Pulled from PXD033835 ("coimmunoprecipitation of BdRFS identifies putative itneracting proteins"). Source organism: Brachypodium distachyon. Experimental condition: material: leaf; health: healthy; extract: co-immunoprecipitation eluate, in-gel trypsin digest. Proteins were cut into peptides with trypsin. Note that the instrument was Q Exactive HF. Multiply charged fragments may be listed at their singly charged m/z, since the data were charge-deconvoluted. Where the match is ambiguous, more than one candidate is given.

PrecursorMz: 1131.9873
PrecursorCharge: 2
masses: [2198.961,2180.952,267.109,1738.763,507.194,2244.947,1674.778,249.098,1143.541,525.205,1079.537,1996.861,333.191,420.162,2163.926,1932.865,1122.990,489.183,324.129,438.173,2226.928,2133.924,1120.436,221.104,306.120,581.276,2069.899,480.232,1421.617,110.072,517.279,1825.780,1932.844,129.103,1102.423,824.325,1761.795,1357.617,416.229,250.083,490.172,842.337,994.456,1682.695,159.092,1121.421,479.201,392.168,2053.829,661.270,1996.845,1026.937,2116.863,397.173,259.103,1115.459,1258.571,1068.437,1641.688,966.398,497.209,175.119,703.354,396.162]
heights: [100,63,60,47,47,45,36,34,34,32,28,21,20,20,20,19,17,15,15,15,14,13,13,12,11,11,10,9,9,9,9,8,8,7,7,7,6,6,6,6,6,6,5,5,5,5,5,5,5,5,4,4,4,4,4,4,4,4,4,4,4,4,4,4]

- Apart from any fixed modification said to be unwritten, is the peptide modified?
  Yep: oxidation on M16.

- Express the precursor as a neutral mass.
  It is 2261.960 Da, since (m/z − 1.00728) × 2 gives that value.

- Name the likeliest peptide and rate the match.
  EHGNSPGYYDGRYWTM[Oxidation]WK (confidence 0.99)

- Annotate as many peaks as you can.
  110.07,Imm-H
129.10,y1-18
159.09,Imm-W
249.10,b2-18
259.10,int(GNS)
267.11,b2
306.12,b3-18
324.13,b3
333.19,y2
396.16,int(HGNS)
416.23,y3-64
420.16,b4-18
438.17,b4
480.23,y3
497.21,a5
507.19,b5-18
517.28,y4-64
525.21,b5
581.28,y4
661.27,b7-18
703.35,y5-64
824.33,b8-18
842.34,b8
1079.54,y8-64
1102.42,b10-18
1120.44,b10
1122.99,prec-18^2
1143.54,y8
1258.57,y9
1421.62,y10
1674.78,y13-64
1682.70,b14
1738.76,y13
1761.80,y14-64
1825.78,y14
1932.87,y16-64
1996.86,y16
2116.86,b17
2133.92,y17

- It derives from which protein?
  Ribulose bisphosphate carboxylase small subunit, chloroplastic (LOC100845819, I1I3X4), residues 100 to 117.